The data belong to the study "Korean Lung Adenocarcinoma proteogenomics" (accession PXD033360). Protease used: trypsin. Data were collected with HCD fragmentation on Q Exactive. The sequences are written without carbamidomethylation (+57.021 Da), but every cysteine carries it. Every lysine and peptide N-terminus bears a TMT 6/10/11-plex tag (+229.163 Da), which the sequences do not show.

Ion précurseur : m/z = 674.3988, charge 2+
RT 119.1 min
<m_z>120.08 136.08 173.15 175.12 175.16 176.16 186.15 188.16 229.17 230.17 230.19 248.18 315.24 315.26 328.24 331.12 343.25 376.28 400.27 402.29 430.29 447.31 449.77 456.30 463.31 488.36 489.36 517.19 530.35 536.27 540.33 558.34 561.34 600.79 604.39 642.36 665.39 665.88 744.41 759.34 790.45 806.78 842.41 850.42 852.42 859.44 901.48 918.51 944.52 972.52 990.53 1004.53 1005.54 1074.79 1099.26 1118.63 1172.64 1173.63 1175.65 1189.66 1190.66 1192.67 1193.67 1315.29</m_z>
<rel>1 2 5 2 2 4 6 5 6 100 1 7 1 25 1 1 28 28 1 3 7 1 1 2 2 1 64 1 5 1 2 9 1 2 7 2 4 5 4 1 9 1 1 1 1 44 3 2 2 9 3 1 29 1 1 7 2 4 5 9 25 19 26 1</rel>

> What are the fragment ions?
m/z 376.28: y1 +K
m/z 489.36: y2 +L
m/z 604.39: y3 +D
m/z 790.45: y5 +DA
m/z 918.51: y6 +Q
m/z 1005.54: y7 +S
m/z 343.25: b1 +I
m/z 430.29: b2 +S
m/z 558.34: b3 +Q
m/z 744.41: b5 +DA
m/z 859.44: b6 +D
m/z 972.52: b7 +L
m/z 901.48: y6-NH3
m/z 540.33: b3-H2O
m/z 842.41: b6-NH3
m/z 315.26: a1
m/z 402.29: a2
m/z 530.35: a3
m/z 944.52: a7
m/z 665.39: parent-H2O 2+
m/z 665.88: parent-NH3 2+
m/z 331.12: internal SQD
m/z 230.17: intact tag

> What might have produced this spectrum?
ISQDADLK
Est. probability: 99%